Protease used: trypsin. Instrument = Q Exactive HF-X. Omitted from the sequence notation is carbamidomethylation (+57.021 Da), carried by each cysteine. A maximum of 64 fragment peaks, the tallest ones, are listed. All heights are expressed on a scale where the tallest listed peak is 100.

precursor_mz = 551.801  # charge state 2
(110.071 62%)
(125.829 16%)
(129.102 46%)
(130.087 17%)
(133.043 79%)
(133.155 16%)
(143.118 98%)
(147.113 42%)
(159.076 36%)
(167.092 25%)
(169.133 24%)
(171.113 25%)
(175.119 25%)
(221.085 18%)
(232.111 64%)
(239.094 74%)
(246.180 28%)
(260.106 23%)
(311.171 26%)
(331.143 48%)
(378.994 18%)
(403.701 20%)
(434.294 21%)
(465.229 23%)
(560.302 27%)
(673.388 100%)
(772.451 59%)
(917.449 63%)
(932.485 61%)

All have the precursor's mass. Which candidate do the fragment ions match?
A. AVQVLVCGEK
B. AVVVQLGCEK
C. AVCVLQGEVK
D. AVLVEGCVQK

C: AVCVLQGEVK. b and y ions matched: 3 for A, 3 for B, 8 for C and 3 for D.

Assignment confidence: 0.99
Peak identities: 147.11 [y1] | 246.18 [y2] | 560.30 [y5] | 673.39 [y6] | 772.45 [y7] | 932.49 [y8] | 171.11 [b2] | 331.14 [b3] | 129.10 [y1-H2O] | 130.09 [y1-NH3] | 143.12 [a2] | 232.11 [int VC-CO] | 260.11 [int VC] | 133.04 [immonium C(cam)]